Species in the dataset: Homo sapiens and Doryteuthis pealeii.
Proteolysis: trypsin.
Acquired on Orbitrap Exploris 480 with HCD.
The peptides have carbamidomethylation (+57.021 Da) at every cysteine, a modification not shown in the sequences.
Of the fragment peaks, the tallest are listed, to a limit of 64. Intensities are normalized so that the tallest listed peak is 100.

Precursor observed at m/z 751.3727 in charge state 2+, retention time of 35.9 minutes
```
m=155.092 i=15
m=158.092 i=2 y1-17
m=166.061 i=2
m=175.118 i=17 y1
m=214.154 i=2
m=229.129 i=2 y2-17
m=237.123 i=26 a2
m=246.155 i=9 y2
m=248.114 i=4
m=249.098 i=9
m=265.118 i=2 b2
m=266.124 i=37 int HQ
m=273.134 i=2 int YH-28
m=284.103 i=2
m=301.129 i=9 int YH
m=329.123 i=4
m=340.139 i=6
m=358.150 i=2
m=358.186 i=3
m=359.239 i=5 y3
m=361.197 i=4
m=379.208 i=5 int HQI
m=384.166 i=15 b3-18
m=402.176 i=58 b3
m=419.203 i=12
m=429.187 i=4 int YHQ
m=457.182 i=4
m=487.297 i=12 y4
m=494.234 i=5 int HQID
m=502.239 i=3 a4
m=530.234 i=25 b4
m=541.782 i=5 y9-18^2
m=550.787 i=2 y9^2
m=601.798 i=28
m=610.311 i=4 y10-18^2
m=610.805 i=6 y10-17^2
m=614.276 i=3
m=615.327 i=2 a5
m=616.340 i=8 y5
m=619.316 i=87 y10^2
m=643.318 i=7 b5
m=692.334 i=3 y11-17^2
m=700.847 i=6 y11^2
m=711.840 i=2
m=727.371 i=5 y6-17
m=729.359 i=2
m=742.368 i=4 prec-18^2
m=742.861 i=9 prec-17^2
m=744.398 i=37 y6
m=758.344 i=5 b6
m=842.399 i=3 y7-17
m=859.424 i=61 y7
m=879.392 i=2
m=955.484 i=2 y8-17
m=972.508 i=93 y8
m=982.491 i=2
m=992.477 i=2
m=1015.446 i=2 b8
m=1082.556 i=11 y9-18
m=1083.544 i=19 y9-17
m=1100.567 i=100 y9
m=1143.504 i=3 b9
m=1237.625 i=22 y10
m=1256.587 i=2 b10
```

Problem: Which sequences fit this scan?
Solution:
- TYHQIDQEQIAR, secure, 99%

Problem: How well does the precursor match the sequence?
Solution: The calculated m/z is 751.3733, so the error is -0.8 ppm.

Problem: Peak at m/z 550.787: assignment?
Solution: The ion y9^2 accounts for m/z 550.787: the last 9 residues (QIDQEQIAR), charge 2+.